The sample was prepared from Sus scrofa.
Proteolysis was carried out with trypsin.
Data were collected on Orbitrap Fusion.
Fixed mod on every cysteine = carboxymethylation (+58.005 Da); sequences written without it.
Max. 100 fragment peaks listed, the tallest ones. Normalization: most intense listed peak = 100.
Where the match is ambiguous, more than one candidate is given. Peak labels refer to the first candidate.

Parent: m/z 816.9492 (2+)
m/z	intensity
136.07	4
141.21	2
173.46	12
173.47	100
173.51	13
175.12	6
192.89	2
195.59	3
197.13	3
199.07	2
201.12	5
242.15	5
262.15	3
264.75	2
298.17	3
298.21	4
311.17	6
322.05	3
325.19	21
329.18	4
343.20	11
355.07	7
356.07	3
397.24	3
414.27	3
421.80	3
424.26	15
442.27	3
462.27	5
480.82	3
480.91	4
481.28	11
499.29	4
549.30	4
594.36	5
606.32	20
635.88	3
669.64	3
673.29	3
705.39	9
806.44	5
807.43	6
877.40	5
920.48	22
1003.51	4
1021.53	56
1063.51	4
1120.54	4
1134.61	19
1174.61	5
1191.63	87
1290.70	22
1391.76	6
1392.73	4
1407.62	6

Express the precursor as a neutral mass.
A neutral mass of 1631.884 Da follows from (m/z − 1.00728) × 2.

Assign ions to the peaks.
ion	m/z
y1	175.12
y2	262.15
y4	462.27
y5	549.30
y6	606.32
y7	705.39
y8	806.44
y9	920.48
y10	1021.53
y11	1134.61
y12	1191.63
y13	1290.70
y14	1391.76
b3	242.15
b4	343.20
b5	442.27
b6	499.29
y10-H2O	1003.51
y12-NH3	1174.61
b4-H2O	325.19
b5-H2O	424.26
b6-H2O	481.28
b7-H2O	594.36
int. TV	201.12
int. ITN-H2O	311.17
int. ITN	329.18

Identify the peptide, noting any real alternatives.
GALTVGITNTVGSSISR
Confidence: 99%

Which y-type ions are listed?
y1, y2, y4, y5, y6, y7, y8, y9, y10, y11, y12, y13 and y14.

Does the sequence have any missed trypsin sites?
No, none.

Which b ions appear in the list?
b3, b4, b5 and b6.

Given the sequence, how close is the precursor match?
Compared with the calculated m/z (816.9494), the error amounts to -0.2 ppm.